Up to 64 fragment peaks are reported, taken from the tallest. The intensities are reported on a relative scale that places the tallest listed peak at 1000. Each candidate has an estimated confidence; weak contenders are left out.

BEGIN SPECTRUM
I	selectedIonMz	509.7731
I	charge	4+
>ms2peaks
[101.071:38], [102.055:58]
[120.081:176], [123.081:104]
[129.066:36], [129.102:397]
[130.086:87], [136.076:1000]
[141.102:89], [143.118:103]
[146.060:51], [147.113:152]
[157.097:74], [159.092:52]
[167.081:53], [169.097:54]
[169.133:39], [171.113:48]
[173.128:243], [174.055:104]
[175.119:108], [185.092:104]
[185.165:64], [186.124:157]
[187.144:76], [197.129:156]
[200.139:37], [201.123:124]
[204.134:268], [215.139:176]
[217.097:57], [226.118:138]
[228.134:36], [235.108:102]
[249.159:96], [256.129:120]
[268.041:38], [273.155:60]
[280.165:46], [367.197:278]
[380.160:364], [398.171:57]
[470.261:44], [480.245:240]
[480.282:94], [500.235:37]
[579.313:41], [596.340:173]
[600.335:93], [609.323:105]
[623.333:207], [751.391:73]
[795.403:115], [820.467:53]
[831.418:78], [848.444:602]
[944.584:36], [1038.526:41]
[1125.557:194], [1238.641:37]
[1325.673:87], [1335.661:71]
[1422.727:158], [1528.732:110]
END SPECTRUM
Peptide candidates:
1. EISK[Carbamidomethyl]VPSLSDKWEIYGK	0.65
Precursor neutral mass: 2035.063 Da
Annotation: 147.11: y1, 204.13: y2, 367.20: y3, 480.28: y4, 609.32: y5, 795.40: y6, 1038.53: y8, 1125.56: y9, 1238.64: y10, 1325.67: y11, 1422.73: y12, 129.10: y1-H2O, 130.09: y1-NH3, 186.12: y2-H2O, 596.34: b5-H2O, 102.06: a1, 215.14: a2, 500.24: PSLSD internal, 136.08: immonium Y, 159.09: immonium W

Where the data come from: Sample origin: Nicotiana benthamiana. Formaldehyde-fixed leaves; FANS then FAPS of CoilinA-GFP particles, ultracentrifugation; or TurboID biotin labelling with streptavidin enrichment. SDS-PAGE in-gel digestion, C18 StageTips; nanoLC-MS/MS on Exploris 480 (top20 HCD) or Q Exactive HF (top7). Experimental condition: material: leaf; extract: streptavidin-enriched biotinylated proteins; treatment: biotin labelling; method: Q Exactive HF, top7; pooled peak list. Peptides were generated by digestion with trypsin. The software merged each recognised isotope cluster into one peak at charge 1.